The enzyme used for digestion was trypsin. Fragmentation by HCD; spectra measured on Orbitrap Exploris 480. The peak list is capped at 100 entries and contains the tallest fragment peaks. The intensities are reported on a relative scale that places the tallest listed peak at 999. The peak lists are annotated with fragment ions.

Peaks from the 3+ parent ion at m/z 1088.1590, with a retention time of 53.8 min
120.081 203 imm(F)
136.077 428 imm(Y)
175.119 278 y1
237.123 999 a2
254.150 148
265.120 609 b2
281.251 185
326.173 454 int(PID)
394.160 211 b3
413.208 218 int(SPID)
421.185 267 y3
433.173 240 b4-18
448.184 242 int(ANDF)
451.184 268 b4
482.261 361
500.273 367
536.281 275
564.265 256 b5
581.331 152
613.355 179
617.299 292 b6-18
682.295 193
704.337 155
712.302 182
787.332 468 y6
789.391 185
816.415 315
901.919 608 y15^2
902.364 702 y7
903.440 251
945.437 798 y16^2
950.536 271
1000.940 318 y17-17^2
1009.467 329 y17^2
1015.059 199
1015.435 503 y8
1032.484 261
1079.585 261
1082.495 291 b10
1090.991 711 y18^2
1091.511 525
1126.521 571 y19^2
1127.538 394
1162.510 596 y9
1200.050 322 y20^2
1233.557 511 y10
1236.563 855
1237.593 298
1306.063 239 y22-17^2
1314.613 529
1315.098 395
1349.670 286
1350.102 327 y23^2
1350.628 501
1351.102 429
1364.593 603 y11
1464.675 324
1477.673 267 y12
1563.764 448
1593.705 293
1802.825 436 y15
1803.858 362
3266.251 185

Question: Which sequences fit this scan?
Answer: TYEGLANDFAYQSPIDIMAFLDNHDMDR (99%)
Another precursor seems to contribute: SLLDAIVDLGFESPSEVQEK [z=2] - b5 500.273, b6 613.355, y7 816.415, y9 1032.484, y12 1349.670, y14 1563.764